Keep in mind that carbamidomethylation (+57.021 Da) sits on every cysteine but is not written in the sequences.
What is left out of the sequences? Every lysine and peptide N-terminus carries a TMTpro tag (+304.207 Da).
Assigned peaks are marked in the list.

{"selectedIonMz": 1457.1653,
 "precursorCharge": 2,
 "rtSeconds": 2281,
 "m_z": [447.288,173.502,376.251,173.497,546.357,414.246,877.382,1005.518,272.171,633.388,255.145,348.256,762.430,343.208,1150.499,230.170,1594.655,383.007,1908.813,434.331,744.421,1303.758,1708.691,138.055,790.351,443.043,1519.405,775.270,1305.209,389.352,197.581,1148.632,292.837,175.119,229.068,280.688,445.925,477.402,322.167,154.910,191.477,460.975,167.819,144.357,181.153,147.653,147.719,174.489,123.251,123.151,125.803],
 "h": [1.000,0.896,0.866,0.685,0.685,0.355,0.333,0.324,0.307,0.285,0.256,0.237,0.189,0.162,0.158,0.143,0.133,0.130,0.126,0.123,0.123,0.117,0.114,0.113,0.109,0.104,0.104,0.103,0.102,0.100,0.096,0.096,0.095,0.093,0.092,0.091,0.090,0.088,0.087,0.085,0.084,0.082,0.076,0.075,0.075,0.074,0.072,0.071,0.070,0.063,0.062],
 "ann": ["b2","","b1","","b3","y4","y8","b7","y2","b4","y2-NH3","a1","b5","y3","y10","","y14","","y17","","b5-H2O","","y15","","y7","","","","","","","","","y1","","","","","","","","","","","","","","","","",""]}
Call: AAVSEQDSLNNNESCLSSCEAAPR
Estimated confidence: firm
PTMs: only the fixed ones
Precursor error: -1.4 ppm
Share of listed intensity explained: 57%
Bond coverage: 15 of 23
Protein: Consortin, connexin sorting protein (Cnst, A0A8I5ZKG8)
Organism: Rattus norvegicus
Measured neutral mass: 2912.316 Da

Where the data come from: The sample analysed here came from Rattus norvegicus. The sample: material: whole brain. Peptides were produced with trypsin as the protease. Fragmentation: HCD; instrument: Orbitrap Fusion.